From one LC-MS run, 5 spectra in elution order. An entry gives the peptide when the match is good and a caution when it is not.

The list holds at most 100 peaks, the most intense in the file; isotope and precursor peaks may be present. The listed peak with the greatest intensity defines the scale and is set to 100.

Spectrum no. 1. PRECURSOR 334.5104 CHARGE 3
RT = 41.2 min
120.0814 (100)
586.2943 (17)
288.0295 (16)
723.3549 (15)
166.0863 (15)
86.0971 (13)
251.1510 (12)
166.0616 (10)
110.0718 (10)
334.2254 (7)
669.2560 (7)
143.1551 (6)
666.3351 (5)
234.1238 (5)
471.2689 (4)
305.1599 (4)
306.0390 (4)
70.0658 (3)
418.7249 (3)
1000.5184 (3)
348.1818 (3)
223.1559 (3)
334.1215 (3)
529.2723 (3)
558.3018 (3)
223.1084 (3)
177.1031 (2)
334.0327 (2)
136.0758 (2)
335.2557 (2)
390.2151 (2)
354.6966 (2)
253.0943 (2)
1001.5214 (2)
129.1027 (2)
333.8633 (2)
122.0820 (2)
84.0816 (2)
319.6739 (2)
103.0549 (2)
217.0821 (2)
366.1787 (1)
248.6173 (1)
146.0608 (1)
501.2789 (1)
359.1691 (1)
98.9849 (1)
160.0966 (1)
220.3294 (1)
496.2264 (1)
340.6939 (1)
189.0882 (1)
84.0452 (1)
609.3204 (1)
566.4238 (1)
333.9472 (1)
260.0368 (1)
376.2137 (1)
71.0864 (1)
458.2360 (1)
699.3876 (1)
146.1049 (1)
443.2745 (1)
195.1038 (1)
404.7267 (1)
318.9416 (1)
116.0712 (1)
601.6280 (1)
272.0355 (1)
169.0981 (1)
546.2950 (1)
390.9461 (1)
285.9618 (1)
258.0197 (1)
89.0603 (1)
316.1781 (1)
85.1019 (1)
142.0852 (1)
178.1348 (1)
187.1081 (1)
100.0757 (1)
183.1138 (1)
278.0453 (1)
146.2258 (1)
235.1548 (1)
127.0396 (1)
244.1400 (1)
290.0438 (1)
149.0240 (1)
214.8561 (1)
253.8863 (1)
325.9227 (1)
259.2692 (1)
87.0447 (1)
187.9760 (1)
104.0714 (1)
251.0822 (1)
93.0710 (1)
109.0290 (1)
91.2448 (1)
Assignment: IHDSRVAGF (0.95)
Mass error: +0.3 ppm | Bond coverage: 6 of 8 | Source protein: Torsin-1A-interacting protein 2, isoform IFRG15 (TOR1AIP2, Q9H496)
Matched peaks: 86.0971 L/I immonium, 110.0718 H immonium, 120.0814 F immonium, 166.0863 y1, 223.1084 y2, 223.1559 a2, 244.1400 internal SR, 251.1510 b2, 253.0943 internal HD, 305.1599 b5^2, 354.6966 b6^2, 359.1691 internal DSR, 366.1787 b3, 390.2151 b7^2, 418.7249 b8^2, 458.2360 internal DSRV, 496.2264 internal HDSR, 1001.5214 parent

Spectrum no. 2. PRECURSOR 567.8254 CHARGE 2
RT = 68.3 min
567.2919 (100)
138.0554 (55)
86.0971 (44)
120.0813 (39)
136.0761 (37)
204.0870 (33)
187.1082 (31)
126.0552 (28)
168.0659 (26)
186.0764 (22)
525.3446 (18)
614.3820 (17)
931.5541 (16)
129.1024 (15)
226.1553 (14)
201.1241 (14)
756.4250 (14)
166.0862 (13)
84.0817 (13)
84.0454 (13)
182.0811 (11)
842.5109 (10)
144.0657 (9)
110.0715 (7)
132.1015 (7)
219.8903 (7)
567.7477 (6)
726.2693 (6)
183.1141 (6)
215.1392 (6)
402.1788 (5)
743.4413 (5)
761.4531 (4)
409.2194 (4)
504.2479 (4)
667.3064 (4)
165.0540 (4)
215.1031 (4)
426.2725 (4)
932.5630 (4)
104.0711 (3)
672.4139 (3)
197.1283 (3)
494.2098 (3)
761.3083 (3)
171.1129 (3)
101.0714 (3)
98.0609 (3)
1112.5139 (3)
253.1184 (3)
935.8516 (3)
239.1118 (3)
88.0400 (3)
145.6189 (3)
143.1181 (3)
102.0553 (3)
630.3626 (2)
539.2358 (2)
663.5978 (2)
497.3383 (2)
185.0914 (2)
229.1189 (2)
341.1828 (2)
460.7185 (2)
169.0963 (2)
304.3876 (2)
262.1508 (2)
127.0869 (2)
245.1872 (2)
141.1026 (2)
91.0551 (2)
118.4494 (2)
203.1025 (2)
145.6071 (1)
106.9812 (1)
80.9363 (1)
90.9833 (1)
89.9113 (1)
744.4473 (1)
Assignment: not identified

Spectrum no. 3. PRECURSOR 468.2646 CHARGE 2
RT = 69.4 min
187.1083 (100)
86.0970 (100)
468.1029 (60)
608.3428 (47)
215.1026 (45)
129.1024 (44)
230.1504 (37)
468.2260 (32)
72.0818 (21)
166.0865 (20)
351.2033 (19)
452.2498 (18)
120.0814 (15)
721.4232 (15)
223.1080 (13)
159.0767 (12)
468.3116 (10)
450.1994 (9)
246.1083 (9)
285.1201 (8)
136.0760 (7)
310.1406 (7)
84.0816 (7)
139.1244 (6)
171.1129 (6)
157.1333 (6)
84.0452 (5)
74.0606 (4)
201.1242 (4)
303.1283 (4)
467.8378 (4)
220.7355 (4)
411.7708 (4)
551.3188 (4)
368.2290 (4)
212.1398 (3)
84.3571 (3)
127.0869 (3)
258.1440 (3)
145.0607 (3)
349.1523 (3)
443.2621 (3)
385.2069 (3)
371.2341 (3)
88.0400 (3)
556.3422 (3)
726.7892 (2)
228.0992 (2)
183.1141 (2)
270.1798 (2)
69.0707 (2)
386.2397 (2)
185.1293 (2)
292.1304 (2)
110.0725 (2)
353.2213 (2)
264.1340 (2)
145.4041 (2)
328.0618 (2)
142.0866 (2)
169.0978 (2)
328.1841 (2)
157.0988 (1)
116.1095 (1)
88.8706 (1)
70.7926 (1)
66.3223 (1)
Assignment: no peptide assigned

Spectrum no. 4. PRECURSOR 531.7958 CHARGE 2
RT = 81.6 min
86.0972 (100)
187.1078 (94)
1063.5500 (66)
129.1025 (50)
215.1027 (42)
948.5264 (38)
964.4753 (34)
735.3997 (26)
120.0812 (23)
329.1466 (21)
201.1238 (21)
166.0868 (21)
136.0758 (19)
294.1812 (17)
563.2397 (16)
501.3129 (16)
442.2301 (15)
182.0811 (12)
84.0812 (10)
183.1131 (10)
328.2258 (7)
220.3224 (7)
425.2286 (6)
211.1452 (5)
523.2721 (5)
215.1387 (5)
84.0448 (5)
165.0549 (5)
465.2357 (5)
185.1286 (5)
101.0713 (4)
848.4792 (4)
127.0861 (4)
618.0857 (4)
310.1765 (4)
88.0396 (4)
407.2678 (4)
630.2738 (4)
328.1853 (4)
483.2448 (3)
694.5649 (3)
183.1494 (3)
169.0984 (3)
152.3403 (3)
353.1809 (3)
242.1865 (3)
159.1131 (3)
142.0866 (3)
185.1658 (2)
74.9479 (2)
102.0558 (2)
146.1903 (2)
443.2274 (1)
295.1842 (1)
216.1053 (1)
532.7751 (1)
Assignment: DVIAEQLKF (0.80); something unlisted (0.20)
Matched peaks: 84.0448 E-H2O immonium, 84.0812 K-NH3 immonium, 86.0972 L/I immonium, 88.0396 a1, 101.0713 Q immonium, 102.0558 E immonium, 120.0812 F immonium, 166.0868 y1, 185.1286 internal IA, 187.1078 a2, 215.1027 b2, 216.1053 b2+i, 242.1865 internal LK, 294.1812 y2, 295.1842 y2+i, 310.1765 b3-H2O, 328.1853 b3, 329.1466 internal AEQ, 407.2678 y3, 442.2301 internal IAEQ, 523.2721 parent-NH3^2, 735.3997 y6, 848.4792 y7

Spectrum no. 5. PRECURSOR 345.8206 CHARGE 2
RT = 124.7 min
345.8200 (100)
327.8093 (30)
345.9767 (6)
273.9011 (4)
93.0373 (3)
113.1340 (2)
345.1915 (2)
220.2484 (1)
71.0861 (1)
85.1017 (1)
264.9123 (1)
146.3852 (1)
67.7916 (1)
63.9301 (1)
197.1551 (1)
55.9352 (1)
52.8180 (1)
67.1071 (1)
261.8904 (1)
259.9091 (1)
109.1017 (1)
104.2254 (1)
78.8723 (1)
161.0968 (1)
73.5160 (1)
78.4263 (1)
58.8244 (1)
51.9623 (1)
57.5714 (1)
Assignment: unassigned

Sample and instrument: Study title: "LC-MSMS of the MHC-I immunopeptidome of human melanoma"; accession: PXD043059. Sample species: Homo sapiens. No protease was used to prepare these peptides. These spectra were measured on orbitrap.